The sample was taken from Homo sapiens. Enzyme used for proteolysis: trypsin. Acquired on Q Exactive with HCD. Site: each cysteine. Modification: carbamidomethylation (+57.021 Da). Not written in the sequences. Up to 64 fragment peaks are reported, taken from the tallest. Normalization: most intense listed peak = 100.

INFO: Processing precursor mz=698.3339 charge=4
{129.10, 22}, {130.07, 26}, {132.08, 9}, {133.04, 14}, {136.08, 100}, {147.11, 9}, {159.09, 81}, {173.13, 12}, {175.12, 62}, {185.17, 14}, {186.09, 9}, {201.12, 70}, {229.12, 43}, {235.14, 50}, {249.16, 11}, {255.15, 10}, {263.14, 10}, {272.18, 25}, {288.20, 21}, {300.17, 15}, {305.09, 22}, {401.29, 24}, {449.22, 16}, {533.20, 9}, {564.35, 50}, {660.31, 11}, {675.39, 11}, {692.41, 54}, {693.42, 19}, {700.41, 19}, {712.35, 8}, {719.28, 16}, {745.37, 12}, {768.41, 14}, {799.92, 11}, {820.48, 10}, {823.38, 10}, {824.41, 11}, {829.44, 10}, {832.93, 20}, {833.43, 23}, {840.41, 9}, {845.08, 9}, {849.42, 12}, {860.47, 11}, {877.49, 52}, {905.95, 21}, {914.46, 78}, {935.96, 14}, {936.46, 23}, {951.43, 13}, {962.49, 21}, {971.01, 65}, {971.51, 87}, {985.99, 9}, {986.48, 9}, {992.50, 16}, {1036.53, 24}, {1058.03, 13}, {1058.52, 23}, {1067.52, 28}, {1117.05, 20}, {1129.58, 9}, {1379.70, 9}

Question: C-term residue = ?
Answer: It is arginine (R).

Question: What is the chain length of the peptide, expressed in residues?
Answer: 22 residues in total.

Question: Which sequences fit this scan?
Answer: VESGCWMLYERPNYQGQQYLLR 0.99

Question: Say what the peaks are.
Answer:
175.12,y1
288.20,y2
401.29,y3
564.35,y4
692.41,y5
820.48,y6
877.49,y7
1379.70,y11
768.41,y12++
832.93,y13++
914.46,y14++
971.01,y15++
1036.53,y16++
229.12,b2
533.20,b5
719.28,b6
675.39,y5-NH3
860.47,y7-NH3
824.41,y13-NH3++
905.95,y14-NH3++
962.49,y15-NH3++
201.12,a2
186.09,internal QG
305.09,internal SGC
449.22,internal YER
133.04,imm. C(cam)
136.08,imm. Y
159.09,imm. W
833.43,y13++ M+1
971.51,y15++ M+1

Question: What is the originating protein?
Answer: Gamma-crystallin C (CRYGC, P07315), residues 38 to 59.

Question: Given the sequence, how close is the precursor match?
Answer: Referenced to the computed m/z of 698.3336, the error is +0.4 ppm.

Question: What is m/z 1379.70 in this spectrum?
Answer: The identity of the m/z 1379.70 peak is y11: the last 11 residues (PNYQGQQYLLR), charge 1+.

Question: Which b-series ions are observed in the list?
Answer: b2, b5 and b6.